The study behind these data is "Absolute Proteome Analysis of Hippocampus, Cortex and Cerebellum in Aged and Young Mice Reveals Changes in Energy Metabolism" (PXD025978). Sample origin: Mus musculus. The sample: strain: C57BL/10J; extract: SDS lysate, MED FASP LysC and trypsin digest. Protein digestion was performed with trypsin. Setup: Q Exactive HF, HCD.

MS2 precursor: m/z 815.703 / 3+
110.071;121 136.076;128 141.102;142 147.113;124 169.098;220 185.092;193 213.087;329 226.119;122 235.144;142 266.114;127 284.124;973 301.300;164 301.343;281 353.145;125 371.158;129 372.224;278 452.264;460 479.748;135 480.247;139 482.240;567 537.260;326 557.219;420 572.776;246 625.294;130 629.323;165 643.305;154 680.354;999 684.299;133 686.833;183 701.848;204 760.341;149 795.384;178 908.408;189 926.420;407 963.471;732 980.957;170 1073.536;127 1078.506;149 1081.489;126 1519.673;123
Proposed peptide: DPAPASTQSAPADSADPADPMPAHK
Confidence: very likely
Formula: C102H157N29O39S
Monoisotopic mass: 2444.0914 Da
Matched intensity: 67%
Observed mass: 2444.087 Da
Fragment annotation:
mz,ion
110.071,imm H
141.102,PA-CO internal
147.113,y1
169.098,PA internal
185.092,a2
213.087,b2
266.114,b3-H2O
284.124,b3
371.158,PADS internal
452.264,y4
482.240,y9²⁺
557.219,PADSAD internal
680.354,y6
760.341,y15²⁺
795.384,y7
908.408,b10-H2O
926.420,b10
963.471,y9
1078.506,y10
1081.489,y22²⁺
1519.673,y15